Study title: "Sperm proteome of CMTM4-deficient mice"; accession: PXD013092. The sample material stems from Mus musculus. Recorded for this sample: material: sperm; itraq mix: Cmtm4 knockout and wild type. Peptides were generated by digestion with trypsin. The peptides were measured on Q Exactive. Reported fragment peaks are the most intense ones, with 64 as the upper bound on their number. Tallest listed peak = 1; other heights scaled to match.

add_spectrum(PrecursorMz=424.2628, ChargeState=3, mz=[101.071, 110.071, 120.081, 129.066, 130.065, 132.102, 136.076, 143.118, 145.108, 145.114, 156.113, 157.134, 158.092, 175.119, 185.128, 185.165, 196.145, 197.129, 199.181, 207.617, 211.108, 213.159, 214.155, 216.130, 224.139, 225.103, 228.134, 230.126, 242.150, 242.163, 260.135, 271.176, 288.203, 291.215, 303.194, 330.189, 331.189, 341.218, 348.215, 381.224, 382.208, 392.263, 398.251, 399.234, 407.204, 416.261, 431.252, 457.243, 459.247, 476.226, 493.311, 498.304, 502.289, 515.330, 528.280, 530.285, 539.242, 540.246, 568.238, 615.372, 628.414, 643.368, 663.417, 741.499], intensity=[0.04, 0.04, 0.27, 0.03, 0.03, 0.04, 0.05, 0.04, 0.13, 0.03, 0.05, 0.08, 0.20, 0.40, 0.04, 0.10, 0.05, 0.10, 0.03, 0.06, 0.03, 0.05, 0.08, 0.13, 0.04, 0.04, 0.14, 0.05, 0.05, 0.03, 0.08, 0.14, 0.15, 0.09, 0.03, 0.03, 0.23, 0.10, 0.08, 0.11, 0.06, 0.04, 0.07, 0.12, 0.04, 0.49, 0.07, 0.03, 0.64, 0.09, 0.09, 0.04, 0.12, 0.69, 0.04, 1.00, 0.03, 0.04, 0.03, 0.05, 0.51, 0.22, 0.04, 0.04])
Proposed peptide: (+144.10)-WQALLVQIR (secure)
Elemental formula: C57[13C]3H99N16[15N]O13; Mass error: -1.1 ppm; Intensity explained: 75%; Bond coverage: 8 of 8; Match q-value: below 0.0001; From protein: Cytoplasmic dynein 1 heavy chain 1 (Dync1h1, Q9JHU4); Location: 1077-1085; Residues the ladder does not order: none
Fragment matches: y1 = 175.119 | y2 = 288.203 | y3 = 416.261 | y4 = 515.330 | y5 = 628.414 | y6 = 741.499 | b1 = 331.189 | b2 = 459.247 | b3 = 530.285 | b4 = 643.368 | y1-NH3 = 158.092 | y2-NH3 = 271.176 | y3-H2O = 398.251 | y3-NH3 = 399.234 | y4-NH3 = 498.304 | a1 = 303.194 | a2 = 431.252 | a3 = 502.289 | a4 = 615.372 | int(AL-CO) = 157.134 | int(AL) = 185.128 | int(LV-CO) = 185.165 | int(LV) = 213.159 | int(QI-CO) = 214.155 | int(VQ) = 228.134 | int(QI) = 242.150 | int(LVQ) = 341.218 | Imm-Q = 101.071 | cleaved tag = 145.108